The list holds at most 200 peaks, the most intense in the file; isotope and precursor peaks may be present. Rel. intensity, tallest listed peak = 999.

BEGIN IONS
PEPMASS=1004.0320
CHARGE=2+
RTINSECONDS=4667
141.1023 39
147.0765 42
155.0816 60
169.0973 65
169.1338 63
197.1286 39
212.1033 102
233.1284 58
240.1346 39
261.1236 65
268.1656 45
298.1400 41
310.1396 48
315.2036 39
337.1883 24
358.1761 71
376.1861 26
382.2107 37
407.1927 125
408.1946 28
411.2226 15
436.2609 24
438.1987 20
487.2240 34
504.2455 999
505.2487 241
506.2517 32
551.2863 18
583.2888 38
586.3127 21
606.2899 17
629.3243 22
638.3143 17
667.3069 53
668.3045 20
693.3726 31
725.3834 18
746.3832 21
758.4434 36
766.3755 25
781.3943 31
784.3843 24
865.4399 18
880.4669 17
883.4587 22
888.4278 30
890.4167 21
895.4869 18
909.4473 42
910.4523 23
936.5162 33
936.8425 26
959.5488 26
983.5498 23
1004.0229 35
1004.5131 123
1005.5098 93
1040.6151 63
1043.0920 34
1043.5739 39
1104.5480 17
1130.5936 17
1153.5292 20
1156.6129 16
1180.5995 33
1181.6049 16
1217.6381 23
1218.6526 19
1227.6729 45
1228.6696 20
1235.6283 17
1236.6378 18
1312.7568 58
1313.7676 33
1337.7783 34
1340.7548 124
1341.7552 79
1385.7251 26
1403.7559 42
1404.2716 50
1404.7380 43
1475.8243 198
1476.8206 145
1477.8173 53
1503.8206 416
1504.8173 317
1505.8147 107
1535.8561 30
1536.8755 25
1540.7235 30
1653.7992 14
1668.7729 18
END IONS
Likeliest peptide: ASTNLVSVRDIALYPPYQ - 0.99
Elemental formula: C91H143N23O28
Calculated mass: 2006.0473 Da
Error: +1.1 ppm
Matched intensity: 62%
Protein match: Protein FAM83D (Fam83d, Q9D7I8)
Residues: 568-585
Protein's organism: Mus musculus
Residues the ladder does not order: A1-V6, S7-V8, R9-A12
Annotated peaks: 147.08 (y1); 310.14 (y2); 407.19 (y3); 504.25 (y4); 667.31 (y5); 1235.63 (y10); 586.31 (b6); 1227.67 (b12); 1340.75 (b13); 1503.82 (b14); 487.22 (y4-NH3); 1217.64 (y10-H2O); 1312.76 (a13); 1475.82 (a14); 233.13 (internal YP-CO); 261.12 (internal YP); 358.18 (internal YPP); 408.19 (y3 iso1); 505.25 (y4 iso1); 506.25 (y4 iso2); 668.30 (y5 iso1); 1228.67 (b12 iso1); 1236.64 (y10 iso1); 1313.77 (a13 iso1); 1341.76 (b13 iso1); 1476.82 (a14 iso1); 1477.82 (a14 iso2); 1504.82 (b14 iso1); 1505.81 (b14 iso2)

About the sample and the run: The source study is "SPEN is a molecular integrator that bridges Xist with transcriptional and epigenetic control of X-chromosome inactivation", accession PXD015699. Species: Mus musculus. Recorded for this sample: material: nuclear extract; extract: GFP-trap immunoprecipitate. Digestion protease: trypsin. The spectra come from Q Exactive HF-X, and fragmentation was by HCD.